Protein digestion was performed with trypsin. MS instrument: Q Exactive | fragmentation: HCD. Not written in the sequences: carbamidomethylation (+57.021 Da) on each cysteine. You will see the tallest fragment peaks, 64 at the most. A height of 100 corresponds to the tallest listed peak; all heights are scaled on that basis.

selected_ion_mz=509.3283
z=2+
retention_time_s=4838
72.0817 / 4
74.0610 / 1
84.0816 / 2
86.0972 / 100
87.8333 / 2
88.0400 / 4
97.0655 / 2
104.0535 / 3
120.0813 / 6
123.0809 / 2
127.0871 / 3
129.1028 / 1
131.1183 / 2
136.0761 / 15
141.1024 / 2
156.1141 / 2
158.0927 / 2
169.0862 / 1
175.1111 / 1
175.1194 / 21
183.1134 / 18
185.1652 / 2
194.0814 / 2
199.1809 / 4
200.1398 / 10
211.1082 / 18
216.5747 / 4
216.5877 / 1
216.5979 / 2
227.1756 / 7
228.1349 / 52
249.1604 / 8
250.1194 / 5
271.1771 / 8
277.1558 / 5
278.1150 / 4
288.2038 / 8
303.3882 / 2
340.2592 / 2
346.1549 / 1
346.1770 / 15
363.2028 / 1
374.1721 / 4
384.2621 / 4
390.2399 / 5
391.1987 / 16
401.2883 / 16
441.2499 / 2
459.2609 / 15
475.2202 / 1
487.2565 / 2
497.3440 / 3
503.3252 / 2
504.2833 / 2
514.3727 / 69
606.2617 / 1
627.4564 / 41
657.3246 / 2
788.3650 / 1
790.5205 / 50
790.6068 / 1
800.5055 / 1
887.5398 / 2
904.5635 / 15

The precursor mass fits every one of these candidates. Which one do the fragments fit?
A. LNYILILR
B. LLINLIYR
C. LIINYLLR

A fits best. Counting the matched b and y ions gives 10 for A, 4 for B and 6 for C.

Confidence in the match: 99%
Ions assigned: immonium L/I = 86.0972; y4 = 514.3727; b2 = 228.1349; y6 = 790.5205; y5 = 627.4564; y1 = 175.1194; b2-NH3 = 211.1082; y3 = 401.2883; b3 = 391.1987; immonium Y = 136.0761; y7 = 904.5635; a2 = 200.1398; y2 = 288.2038; y2-NH3 = 271.1771; int. YI-CO = 249.1604; int. IL = 227.1756; int. NY-CO = 250.1194; int. YI = 277.1558; int. YIL = 390.2399; int. NY = 278.1150; b3-NH3 = 374.1721; y3-NH3 = 384.2621; int. IL-CO = 199.1809; y4-NH3 = 497.3440; y1-NH3 = 158.0927; y7-NH3 = 887.5398; b4-NH3 = 487.2565; int. YILI = 503.3252; b4 = 504.2833; int. ILI = 340.2592; a3 = 363.2028